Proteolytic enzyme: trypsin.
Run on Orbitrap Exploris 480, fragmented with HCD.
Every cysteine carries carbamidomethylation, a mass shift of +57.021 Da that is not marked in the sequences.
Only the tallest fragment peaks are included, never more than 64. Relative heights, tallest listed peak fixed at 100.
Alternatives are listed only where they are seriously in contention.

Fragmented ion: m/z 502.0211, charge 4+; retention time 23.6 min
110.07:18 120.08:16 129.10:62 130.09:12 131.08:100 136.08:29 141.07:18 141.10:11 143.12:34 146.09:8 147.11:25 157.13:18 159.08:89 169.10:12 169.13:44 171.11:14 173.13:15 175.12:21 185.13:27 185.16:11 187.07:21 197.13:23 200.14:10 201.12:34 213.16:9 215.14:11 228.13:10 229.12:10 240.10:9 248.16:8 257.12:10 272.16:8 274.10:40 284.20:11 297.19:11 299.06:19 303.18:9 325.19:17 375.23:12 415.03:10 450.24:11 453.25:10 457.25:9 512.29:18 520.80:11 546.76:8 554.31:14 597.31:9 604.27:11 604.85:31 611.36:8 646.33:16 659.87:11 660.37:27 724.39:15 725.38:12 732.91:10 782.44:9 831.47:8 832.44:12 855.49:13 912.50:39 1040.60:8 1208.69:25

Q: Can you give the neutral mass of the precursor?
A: 2004.055 Da, obtained as 4 × (m/z − 1.00728).

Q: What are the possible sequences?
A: SADAPVQQPAKGPFVHSLR
Confidence: 0.99

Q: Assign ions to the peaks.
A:
m/z 110.07: imm(H)
m/z 120.08: imm(F)
m/z 131.08: a2
m/z 141.07: b2-H2O
m/z 141.10: int AP-CO
m/z 159.08: b2
m/z 169.10: int AP
m/z 169.13: int PV-CO
m/z 173.13: int SL-CO
m/z 175.12: y1
m/z 187.07: int AD
m/z 197.13: int PV
m/z 200.14: int AK
m/z 201.12: int SL
m/z 228.13: int VQ
m/z 257.12: int QQ
m/z 274.10: b3
m/z 297.19: int PAK
m/z 325.19: int PVQ
m/z 375.23: y3
m/z 453.25: int PVQQ
m/z 512.29: y4
m/z 520.80: y9^2
m/z 554.31: y15^3
m/z 611.36: y5
m/z 659.87: y12-H2O^2
m/z 660.37: y12-NH3^2
m/z 724.39: y13-NH3^2
m/z 732.91: y13^2
m/z 782.44: y14^2
m/z 855.49: y7
m/z 912.50: y8
m/z 1040.60: y9
m/z 1208.69: y11

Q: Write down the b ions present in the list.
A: b2 and b3.

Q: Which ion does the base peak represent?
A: m/z 131.08, ion a2, the first 2 residues (SA), charge 1+, minus CO.

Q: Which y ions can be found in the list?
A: y1, y3, y4, y5, y7, y8, y9, y11, y13, y14 and y15.

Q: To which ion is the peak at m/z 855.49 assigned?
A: For m/z 855.49, the assignment is y7: the last 7 residues (PFVHSLR), charge 1+.